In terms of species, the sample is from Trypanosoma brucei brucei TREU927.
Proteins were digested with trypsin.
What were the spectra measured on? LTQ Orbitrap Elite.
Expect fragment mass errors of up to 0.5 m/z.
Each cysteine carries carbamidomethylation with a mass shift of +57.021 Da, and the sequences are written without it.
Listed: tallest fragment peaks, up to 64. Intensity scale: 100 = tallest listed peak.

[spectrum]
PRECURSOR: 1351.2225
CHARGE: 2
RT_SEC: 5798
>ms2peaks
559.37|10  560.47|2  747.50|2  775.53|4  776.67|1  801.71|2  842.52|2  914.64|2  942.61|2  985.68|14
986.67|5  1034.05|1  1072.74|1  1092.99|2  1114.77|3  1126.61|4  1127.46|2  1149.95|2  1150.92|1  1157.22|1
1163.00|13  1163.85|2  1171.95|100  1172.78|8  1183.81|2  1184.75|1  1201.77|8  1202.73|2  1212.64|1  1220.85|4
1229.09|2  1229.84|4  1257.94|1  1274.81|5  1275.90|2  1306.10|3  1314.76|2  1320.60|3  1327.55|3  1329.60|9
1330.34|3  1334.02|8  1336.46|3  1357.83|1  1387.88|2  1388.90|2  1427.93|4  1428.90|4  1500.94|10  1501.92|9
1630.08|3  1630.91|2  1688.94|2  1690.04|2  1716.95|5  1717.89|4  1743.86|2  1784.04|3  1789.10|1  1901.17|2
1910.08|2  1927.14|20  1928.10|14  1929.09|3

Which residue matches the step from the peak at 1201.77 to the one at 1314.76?
The match is leucine or isoleucine (L/I): gap 112.99, residue mass 113.08.

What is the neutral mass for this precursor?
Applying (m/z − 1.00728) × 2 yields 2700.430 Da.

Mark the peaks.
559.37: y5
914.64: y8 +LLE
985.68: y9 +A
1114.77: y10 +E
1274.81: y11 +C
1500.94: y13 +LI
1630.08: y14 +E
1927.14: y17 +PSL
1092.99: y19²⁺ +TR
1171.95: y21²⁺ +AS
775.53: b7
1201.77: b11
1314.76: b12 +L
1427.93: b13 +I
1716.95: b15 +CE
1163.00: y21-H2O²⁺
1688.94: a15
560.47: y5 13C
776.67: b7 13C
986.67: y9 13C
1202.73: b11 13C
1275.90: y11 13C
1428.90: b13 13C
1501.92: y13 13C
1630.91: y14 13C
1717.89: b15 13C
1928.10: y17 13C

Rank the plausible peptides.
MLDASTRPSLELICEALLELGITR
Probability: 99%

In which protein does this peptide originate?
Tetratricopeptide repeat (Tb06.4F7.470, Q585Z1), residues 197 to 220.

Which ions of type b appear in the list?
b7, b11, b12, b13 and b15.

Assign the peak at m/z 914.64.
Ion y8 is the peak at m/z 914.64: the last 8 residues (LLELGITR), charge 1+.